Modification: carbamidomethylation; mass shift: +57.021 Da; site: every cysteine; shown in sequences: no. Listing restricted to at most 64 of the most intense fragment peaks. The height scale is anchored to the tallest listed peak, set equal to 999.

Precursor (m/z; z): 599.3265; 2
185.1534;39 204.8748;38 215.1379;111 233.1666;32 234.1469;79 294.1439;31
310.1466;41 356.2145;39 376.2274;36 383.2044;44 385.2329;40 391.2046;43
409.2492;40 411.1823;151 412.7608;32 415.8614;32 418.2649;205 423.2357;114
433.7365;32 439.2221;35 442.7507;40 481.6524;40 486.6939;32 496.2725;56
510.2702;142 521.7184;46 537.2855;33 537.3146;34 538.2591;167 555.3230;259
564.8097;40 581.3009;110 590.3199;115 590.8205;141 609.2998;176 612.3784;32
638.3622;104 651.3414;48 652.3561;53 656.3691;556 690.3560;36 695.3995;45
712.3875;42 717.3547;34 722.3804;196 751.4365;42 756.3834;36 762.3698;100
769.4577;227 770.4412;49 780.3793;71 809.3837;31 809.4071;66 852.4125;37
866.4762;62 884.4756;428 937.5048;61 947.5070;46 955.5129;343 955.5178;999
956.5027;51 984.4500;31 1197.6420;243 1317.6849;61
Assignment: EIADITHALSK
Reliability: 0.99
Competing matches: none found
Formula: C52H88N14O18 | Cleavages seen: 7 of 10 | Protein match: Rab3 GTPase-activating protein catalytic subunit (RAB3GAP1, A0A3Q1MFP2) | Residues: 356-366 | Species: Bos taurus | Order taken from the database: E1-I2, A8-L9, S10-K11
Explained peaks: 234.15: y2, 418.26: y4, 555.32: y5, 656.37: y6, 769.46: y7, 385.23: y7++, 884.48: y8, 442.75: y8++, 955.52: y9, 780.38: b7, 537.31: y5-H2O, 638.36: y6-H2O, 751.44: y7-H2O, 376.23: y7-H2O++, 866.48: y8-H2O, 433.74: y8-H2O++, 937.50: y9-H2O, 411.18: b4-H2O, 762.37: b7-H2O, 215.14: a2, 590.32: prec-H2O++, 590.82: prec-NH3++, 1197.64: prec, 423.24: int. ITHA

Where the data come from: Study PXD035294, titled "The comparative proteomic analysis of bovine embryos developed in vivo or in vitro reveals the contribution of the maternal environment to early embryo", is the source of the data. The biological material was derived from Bos taurus. The sample: material: pool of 4 embryos; time: 8-12 cell stage. Proteins were digested with trypsin. Tandem mass spectra were obtained on timsTOF.